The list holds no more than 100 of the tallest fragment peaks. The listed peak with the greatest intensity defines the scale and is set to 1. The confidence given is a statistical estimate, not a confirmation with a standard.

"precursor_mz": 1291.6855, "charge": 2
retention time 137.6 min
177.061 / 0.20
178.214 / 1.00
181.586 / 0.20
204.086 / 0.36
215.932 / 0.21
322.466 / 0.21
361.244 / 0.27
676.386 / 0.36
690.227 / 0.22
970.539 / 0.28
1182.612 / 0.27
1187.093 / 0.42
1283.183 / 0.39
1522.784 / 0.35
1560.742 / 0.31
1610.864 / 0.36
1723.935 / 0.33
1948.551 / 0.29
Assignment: SLQSLDSQIGHLQDLSALTVDTLK [possible, 60%]
Precursor neutral mass: 2581.356 Da
Peak assignments:
361.244,y3
676.386,y6
1610.864,y15
1723.935,y16
1182.612,y22-H2O 2+
1283.183,precursor-NH3 2+

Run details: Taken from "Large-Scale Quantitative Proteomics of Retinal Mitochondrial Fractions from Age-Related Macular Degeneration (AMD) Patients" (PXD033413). Derived from Homo sapiens. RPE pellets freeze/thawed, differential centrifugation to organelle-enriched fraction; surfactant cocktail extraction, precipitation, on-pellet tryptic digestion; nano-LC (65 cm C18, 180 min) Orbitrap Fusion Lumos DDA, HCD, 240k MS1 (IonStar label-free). Sample details: material: retinal pigment epithelium, organelle-enriched fraction; clinical group: early AMD (Minnesota Grading System stage 2). Proteolysis was carried out with trypsin. The mass spectrometer was Orbitrap Fusion Lumos.